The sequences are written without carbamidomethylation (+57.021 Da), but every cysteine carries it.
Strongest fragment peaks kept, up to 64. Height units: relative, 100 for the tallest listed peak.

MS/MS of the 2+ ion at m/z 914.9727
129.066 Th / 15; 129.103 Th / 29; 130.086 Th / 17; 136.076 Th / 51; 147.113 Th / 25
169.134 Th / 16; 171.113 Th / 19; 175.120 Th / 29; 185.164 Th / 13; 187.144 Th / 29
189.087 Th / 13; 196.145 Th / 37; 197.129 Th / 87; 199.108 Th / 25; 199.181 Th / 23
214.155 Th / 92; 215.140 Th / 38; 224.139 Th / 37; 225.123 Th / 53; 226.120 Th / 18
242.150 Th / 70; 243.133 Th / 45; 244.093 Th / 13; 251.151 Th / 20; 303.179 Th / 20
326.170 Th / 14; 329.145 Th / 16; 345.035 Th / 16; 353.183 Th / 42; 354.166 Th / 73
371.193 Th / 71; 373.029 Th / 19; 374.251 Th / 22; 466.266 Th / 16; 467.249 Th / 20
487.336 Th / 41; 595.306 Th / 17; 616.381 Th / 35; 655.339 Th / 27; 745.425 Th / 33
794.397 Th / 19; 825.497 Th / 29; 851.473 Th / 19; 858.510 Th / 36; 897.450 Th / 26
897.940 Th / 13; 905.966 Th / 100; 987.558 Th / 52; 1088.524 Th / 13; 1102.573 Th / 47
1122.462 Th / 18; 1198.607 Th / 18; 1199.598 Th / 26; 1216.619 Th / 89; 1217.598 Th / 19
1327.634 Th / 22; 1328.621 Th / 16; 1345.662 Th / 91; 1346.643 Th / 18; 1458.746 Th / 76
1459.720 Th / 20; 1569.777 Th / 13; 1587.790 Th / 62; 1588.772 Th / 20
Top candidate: QLELENDELEELRAK (firm)
Molecular formula: C77H129N21O30 | Precursor error: +5.2 ppm | Share of listed intensity explained: 66% | Backbone bonds with an ion: 12 of 14 | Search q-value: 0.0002 | Protein match: Myosin-11 (nmy-1, Q20641) | Taxon: Caenorhabditis elegans
Fragment assignments: 147.11 y1 +K | 374.25 y3 +RA | 487.34 y4 +L | 616.38 y5 +E | 745.43 y6 +E | 858.51 y7 +L | 987.56 y8 +E | 1102.57 y9 +D | 1216.62 y10 +N | 1345.66 y11 +E | 1458.75 y12 +L | 1587.79 y13 +E | 794.40 y13^2 | 242.15 b2 +QL | 371.19 b3 +E | 129.10 y1-18 | 130.09 y1-17 | 1198.61 y10-18 | 1199.60 y10-17 | 1569.78 y13-18 | 224.14 b2-18 | 225.12 b2-17 | 353.18 b3-18 | 354.17 b3-17 | 466.27 b4-18 | 467.25 b4-17 | 595.31 b5-18 | 214.16 a2 | 905.97 p-18^2 | 215.14 int LE-28 | 243.13 int LE | 244.09 int EN

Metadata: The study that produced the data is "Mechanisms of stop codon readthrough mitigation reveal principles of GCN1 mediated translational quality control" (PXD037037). Organisms in this study: Caenorhabditis elegans and Homo sapiens. The proteins had been digested by trypsin. Tandem mass spectra were obtained on Q Exactive HF by means of HCD fragmentation.